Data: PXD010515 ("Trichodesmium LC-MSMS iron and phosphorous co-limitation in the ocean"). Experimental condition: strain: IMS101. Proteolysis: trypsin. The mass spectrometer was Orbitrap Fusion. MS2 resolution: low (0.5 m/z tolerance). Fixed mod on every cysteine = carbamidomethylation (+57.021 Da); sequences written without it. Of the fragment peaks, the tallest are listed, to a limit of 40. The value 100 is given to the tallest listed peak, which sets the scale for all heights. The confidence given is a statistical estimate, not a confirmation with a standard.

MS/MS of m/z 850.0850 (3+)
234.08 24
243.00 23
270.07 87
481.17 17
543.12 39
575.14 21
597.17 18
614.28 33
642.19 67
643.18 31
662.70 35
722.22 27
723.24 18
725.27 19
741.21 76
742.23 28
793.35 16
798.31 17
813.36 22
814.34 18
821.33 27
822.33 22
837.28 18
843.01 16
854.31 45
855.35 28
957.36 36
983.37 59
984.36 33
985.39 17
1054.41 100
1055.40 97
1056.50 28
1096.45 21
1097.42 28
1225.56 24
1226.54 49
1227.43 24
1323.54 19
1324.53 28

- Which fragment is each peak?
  {"234.08": "y2+", "543.12": "b5+", "614.28": "y12++", "642.19": "b6+", "643.18": "b6+ M+1", "662.70": "y13++", "741.21": "b7+", "742.23": "b7+ M+1", "813.36": "y7+", "837.28": "b8-NH3+", "854.31": "b8+", "855.35": "b8+ M+1", "957.36": "y9+", "983.37": "b9+", "984.36": "b9+ M+1", "1054.41": "y10+", "1096.45": "b10+", "1225.56": "b11+", "1226.54": "y12+", "1227.43": "y12+ M+1", "1323.54": "y13+"}

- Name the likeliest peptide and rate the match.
  1. GQYGHVVIELEPGDPGSGFEFVSK (99%)

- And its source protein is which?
  Elongation factor G 1 (fusA1, Q118Z3), residues 501 to 524.

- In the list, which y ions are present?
  y2, y7, y9, y10, y12 and y13.

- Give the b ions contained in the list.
  b5, b6, b7, b8, b9, b10 and b11.